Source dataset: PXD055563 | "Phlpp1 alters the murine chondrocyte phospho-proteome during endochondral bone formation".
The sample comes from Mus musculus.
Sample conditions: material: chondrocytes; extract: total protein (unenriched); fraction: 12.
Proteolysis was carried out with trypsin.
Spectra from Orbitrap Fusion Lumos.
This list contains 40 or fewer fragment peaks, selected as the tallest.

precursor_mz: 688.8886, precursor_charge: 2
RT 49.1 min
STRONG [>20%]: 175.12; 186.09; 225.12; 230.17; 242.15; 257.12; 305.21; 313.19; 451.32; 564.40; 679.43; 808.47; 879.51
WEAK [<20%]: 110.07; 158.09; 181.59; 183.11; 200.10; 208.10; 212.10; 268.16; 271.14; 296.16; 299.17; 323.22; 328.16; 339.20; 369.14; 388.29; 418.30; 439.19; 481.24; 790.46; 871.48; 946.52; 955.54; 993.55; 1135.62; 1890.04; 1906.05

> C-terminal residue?
Lysine, K.

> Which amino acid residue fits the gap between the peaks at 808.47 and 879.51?
Gap: 71.04 | Match: alanine (A) | Residue mass: 71.04

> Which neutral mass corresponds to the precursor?
1375.763 Da, where the mass equals 2 times (m/z − 1.00728).

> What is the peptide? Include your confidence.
{"LQAANAEDIK[TMTpro]": "99%"}

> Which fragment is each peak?
158.09 [AN-CO internal]; 186.09 [AN internal]; 200.10 [QA internal]; 225.12 [b2-NH3]; 242.15 [b2]; 257.12 [AAN internal]; 271.14 [QAA internal]; 296.16 [b3-NH3]; 305.21 [cleaved tag]; 313.19 [b3]; 328.16 [AANA internal]; 451.32 [y1]; 481.24 [b5-NH3]; 564.40 [y2]; 679.43 [y3]; 790.46 [y4-H2O]; 808.47 [y4]; 879.51 [y5]; 993.55 [y6]; 1135.62 [y8]

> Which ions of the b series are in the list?
b2 and b3.

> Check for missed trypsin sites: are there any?
Zero.

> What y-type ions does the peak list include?
y1, y2, y3, y4, y5, y6 and y8.

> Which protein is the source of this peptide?
Nucleobindin-1 (Nucb1, Q02819), residues 71 to 80.